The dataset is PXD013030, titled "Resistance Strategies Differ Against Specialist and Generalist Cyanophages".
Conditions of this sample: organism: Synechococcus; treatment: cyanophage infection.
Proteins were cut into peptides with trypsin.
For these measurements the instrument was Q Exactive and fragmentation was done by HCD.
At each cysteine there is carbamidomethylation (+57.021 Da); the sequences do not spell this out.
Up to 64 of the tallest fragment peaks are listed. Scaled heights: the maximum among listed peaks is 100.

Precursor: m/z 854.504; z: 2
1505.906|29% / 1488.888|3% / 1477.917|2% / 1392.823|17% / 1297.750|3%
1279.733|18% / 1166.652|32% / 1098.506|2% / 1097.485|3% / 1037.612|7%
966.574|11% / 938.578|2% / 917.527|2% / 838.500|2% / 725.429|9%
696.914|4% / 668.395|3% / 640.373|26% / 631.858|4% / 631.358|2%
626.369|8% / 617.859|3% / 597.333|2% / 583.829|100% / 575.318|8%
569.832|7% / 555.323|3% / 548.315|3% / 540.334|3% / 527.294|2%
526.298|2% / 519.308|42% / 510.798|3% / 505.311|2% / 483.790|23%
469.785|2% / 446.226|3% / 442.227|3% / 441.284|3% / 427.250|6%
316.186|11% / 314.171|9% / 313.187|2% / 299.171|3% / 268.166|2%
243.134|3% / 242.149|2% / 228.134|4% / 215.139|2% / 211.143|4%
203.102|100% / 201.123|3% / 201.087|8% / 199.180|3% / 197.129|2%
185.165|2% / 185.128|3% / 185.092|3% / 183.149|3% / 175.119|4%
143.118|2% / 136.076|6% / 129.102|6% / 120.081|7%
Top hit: KGAALNAVQLAELLLPS
Confidence: confident
PTMs: none
Elemental formula: C77H134N20O23
Monoisotopic mass: 1706.9931 Da
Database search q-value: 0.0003
Measured neutral mass: 1706.993 Da
What each peak is: 203.102 -> y2, 316.186 -> y3, 441.284 -> b5, 555.323 -> b6, 725.429 -> b8, 427.250 -> b9^2, 966.574 -> b10, 483.790 -> b10^2, 1037.612 -> b11, 519.308 -> b11^2, 1166.652 -> b12, 583.829 -> b12^2, 1279.733 -> b13, 640.373 -> b13^2, 1392.823 -> b14, 696.914 -> b14^2, 1505.906 -> b15, 185.092 -> y2-H2O, 510.798 -> b11-NH3^2, 575.318 -> b12-NH3^2, 631.858 -> b13-NH3^2, 1488.888 -> b15-NH3, 938.578 -> a10, 1477.917 -> a15, 183.149 -> int(LP-CO), 185.128 -> int(AL), 201.087 -> int(AE), 211.143 -> int(LP), 215.139 -> int(EL-CO), 228.134 -> int(LN), 242.149 -> int(QL), 243.134 -> int(EL), 299.171 -> int(ALN), 313.187 -> int(QLA), 314.171 -> int(LAE), 442.227 -> int(QLAE)